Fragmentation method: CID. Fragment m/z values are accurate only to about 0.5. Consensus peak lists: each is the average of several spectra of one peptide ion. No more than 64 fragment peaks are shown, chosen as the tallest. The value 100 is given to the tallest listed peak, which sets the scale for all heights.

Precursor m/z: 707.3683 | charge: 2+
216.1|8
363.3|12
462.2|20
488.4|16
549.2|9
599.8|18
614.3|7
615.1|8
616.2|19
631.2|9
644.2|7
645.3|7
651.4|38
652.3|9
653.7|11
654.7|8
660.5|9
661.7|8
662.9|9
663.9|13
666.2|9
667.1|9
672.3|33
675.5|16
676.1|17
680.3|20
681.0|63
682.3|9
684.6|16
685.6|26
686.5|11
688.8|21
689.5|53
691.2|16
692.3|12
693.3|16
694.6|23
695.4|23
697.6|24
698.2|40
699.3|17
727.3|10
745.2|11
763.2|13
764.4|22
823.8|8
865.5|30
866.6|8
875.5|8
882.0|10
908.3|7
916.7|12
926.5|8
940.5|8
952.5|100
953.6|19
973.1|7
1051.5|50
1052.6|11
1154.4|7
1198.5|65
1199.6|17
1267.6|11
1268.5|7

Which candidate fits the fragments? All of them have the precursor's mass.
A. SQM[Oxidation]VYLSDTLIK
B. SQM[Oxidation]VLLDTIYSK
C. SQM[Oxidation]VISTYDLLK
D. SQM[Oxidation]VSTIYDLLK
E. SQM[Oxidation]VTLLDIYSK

The peptide is SQM[Oxidation]VSTIYDLLK (D).

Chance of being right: 0.99
Peaks accounted for: b2 = 216.1, b4 = 462.2, y4 = 488.4, b5 = 549.2, y10^2 = 599.8, y5 = 651.4, y5+i = 652.3, y11^2 = 663.9, p-H2O^2 = 698.2, b7 = 763.2, y6 = 764.4, y7 = 865.5, y7+i = 866.6, b8-H2O = 908.3, b8 = 926.5, y8 = 952.5, y8+i = 953.6, y9 = 1051.5, y9+i = 1052.6, b10 = 1154.4, y10 = 1198.5, y10+i = 1199.6, b11 = 1267.6, b11+i = 1268.5